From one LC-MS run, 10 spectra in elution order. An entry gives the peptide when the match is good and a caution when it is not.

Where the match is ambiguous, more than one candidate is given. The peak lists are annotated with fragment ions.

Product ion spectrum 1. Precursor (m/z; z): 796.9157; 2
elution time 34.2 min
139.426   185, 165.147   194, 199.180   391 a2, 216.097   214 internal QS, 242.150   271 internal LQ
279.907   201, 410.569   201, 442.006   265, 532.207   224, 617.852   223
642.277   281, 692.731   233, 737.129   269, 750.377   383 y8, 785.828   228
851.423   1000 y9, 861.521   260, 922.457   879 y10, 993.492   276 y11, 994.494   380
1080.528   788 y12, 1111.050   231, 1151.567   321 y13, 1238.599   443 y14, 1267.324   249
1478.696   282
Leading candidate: LLQSASAATAATASSSR, 90%
Chemical formula: C64H113N21O26 | Share of listed intensity explained: 56% | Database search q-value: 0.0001

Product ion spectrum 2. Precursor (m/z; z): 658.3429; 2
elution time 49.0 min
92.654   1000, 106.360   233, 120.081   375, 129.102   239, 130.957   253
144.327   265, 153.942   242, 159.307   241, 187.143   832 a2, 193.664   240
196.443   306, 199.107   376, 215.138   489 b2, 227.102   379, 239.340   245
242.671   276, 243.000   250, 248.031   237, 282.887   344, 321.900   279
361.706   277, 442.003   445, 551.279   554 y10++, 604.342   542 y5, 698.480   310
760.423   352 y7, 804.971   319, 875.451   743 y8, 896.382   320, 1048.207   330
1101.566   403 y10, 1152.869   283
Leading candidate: ITPEDGVTTLNR, 90%
Chemical formula: C55H94N16O21 | Share of listed intensity explained: 33% | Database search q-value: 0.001

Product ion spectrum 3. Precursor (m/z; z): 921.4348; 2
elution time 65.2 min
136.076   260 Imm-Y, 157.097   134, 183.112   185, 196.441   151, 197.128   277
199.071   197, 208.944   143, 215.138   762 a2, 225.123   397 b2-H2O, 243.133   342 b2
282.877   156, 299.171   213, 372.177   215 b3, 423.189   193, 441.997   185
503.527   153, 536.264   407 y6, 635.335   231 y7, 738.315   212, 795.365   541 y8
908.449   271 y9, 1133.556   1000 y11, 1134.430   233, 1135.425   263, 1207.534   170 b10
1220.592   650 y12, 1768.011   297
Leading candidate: EIESYSPQLC(cam)VSSAGSK, 99%
Chemical formula: C77H124N20O30S | Share of listed intensity explained: 64% | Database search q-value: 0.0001

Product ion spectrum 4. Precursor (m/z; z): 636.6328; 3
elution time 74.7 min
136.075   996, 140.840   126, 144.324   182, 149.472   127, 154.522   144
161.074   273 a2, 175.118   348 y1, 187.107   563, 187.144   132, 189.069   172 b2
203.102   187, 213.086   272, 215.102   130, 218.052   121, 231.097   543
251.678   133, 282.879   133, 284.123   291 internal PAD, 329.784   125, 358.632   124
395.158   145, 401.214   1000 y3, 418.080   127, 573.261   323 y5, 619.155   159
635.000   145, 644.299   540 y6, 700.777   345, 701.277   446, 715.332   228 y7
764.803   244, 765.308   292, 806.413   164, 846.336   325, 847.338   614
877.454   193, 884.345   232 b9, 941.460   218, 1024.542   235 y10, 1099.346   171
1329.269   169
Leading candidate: GMEPADPDAPVLAAGDPER, 90%
Chemical formula: C80H126N22O30S | Share of listed intensity explained: 32% | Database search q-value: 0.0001

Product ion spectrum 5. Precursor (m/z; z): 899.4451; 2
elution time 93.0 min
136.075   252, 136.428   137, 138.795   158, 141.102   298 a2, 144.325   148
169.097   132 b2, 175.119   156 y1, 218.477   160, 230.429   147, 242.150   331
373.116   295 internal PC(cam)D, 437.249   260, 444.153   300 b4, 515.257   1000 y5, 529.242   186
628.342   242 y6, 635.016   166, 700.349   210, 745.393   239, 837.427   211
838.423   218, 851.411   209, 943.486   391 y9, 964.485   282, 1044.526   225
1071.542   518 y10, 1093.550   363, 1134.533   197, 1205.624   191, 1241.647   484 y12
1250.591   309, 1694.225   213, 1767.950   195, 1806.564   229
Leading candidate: APC(cam)DLGLQSVEIPGGER, 99%
Chemical formula: C75H124N22O27S | Share of listed intensity explained: 42% | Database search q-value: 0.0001

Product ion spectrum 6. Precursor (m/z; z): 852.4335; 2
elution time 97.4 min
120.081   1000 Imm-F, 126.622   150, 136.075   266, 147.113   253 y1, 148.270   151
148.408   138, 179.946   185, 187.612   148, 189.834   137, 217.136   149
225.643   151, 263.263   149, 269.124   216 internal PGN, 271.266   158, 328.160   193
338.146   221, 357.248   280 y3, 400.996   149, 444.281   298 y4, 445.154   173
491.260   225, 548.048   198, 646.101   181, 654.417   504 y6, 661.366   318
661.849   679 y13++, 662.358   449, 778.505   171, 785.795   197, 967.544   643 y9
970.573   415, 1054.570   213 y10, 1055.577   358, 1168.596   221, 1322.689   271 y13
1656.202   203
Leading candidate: FSFPGNSPSEPISPLK, 90%
Chemical formula: C79H118N18O24 | Share of listed intensity explained: 44% | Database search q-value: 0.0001

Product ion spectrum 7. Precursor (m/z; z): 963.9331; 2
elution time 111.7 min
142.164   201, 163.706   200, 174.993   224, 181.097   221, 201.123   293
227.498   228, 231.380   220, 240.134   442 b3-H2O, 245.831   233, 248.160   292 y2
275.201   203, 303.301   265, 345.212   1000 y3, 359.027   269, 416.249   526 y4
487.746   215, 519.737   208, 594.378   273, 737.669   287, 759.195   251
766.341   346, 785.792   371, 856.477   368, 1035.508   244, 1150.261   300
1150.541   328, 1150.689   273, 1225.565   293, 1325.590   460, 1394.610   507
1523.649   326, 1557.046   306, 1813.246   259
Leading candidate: GSLFENEDEDDLFAPTK, 90%
Chemical formula: C84H123N19O33 | Share of listed intensity explained: 22% | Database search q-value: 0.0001

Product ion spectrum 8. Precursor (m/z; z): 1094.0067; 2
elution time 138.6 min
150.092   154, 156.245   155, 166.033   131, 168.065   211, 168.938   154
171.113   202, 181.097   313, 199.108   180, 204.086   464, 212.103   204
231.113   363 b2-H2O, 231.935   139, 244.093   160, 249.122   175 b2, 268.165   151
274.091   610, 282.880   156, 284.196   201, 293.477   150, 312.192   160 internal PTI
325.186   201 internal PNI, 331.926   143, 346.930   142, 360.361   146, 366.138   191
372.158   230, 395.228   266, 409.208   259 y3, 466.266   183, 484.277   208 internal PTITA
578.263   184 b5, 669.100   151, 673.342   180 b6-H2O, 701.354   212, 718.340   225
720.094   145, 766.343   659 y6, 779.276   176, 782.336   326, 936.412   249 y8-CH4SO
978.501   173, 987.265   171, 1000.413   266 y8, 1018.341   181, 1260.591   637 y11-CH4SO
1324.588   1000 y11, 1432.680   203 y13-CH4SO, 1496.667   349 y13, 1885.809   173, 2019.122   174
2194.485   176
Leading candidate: FTMPTITAPNISM(ox)PEMDFK, 80% or FTMPTITAPNISMPEM(ox)DFK, 10%
Too few site-determining ions to place the modification firmly.

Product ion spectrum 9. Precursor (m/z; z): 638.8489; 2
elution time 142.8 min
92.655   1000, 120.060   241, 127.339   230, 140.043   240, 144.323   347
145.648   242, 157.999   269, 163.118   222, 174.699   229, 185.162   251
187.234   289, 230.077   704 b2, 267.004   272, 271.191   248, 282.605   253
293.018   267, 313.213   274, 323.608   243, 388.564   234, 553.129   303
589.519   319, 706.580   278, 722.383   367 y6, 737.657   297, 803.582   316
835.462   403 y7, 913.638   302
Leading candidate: DNVLIEIFASR, 90%
Chemical formula: C57H93N15O18 | Share of listed intensity explained: 17% | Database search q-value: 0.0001

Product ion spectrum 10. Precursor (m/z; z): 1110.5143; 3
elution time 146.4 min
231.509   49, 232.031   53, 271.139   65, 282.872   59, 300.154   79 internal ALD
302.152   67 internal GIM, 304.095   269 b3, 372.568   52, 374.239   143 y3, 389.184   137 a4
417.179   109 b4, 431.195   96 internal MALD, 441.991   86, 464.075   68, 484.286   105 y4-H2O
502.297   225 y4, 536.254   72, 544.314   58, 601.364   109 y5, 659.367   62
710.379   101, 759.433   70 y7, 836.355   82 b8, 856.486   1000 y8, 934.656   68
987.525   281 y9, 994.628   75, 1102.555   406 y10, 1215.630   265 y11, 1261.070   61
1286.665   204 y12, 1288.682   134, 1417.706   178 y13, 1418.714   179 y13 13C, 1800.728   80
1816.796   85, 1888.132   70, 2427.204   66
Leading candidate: GMDIFSGQMEGSMGNLSGIMALDMPSAVQNLK, 90%
Chemical formula: C139H229N37O47S5 | Share of listed intensity explained: 75% | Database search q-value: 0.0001

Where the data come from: The sample comes from Sparus aurata. Experimental condition: material: skin mucus; treatment: hypoxia. Digestion protease: trypsin. Spectra from Q Exactive.